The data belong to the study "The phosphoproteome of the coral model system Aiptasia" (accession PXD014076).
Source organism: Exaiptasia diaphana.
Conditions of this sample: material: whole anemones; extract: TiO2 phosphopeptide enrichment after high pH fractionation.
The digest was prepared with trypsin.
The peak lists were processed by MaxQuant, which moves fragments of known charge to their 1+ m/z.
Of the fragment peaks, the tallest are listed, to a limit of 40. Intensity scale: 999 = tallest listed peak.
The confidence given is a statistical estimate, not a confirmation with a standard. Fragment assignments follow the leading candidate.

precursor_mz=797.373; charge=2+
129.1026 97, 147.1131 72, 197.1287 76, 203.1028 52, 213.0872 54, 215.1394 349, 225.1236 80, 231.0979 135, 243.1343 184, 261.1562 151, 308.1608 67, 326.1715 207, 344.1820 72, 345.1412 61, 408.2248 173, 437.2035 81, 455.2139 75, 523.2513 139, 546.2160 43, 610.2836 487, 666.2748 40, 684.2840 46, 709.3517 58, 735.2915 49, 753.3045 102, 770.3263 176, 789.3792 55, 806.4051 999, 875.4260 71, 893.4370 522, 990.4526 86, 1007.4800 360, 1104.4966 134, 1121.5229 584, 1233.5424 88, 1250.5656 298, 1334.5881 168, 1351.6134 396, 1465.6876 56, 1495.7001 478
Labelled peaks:
806.41 y7
1121.52 y10
893.44 y8
610.28 y5
1351.61 y12
1007.48 y9
215.14 a2
1250.57 y11
326.17 b3-H2O
243.13 b2
770.33 b7-H2O
408.22 y3
1334.59 y12-NH3
261.16 y2
523.25 y4
231.10 internal TE
1104.50 y10-NH3
129.10 y1-H2O
1233.54 y11-NH3
990.45 y9-NH3
225.12 b2-H2O
197.13 internal PV
455.21 b4-H2O
147.11 y1
344.18 b3
875.43 y8-H2O
345.14 internal TEN
709.35 y6
789.38 y7-NH3
213.09 internal TE-H2O
203.10 internal TE-CO
684.28 b6-NH3
Possible identities: {"ELTENNSPVSDFNK": "99%"}
Calculated mass: 1592.7318 Da | Bonds covered: 12 of 13 | From protein: GST C-terminal domain-containing protein (A0A913XD48) | Residues: 95-108 | Protein's organism: Exaiptasia diaphana | Observed mass: 1592.731 Da